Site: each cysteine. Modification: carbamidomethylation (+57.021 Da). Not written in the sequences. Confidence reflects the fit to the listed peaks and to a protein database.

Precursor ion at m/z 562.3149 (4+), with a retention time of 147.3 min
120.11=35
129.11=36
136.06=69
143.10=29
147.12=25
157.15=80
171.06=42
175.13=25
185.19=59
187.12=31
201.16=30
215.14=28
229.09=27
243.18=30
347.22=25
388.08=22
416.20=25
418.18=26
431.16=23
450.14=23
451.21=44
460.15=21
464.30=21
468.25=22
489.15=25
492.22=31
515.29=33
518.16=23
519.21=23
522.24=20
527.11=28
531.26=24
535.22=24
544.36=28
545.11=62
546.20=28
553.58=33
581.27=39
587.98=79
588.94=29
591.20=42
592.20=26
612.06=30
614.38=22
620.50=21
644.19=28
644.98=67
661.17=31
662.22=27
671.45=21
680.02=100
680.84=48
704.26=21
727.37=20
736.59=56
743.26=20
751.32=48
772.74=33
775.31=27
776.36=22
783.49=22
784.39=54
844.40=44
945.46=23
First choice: VAEAGYIAIALNDTTEVVIKR
Match confidence: near certain, 99%
Modifications: none
Formula: C100H168N26O32
Precursor mass error: -0.6 ppm
Backbone bonds with an ion: 13 of 20
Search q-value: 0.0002
Residues the ladder does not order: V1-A2, E3-Y6, A10-L11, N12-D13, I19-K20
Identified fragments:
136.06	imm. Y
143.10	a2
171.06	b2
175.13	y1
416.20	y3
515.29	y4
587.98	y10^2+
591.20	b6
614.38	y5
680.02	y12^2+
704.26	b7
736.59	y13^2+
743.26	y6
775.31	b8
844.40	y7
945.46	y8

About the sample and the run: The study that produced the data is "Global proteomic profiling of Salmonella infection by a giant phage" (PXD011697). Source species: Salmonella phage SPN3US. Experimental condition: material: cells; medium: M9CA medium with glucose. enzyme=trypsin. The peptides were measured on Orbitrap Fusion Lumos. MS2 resolution: low (0.5 m/z tolerance).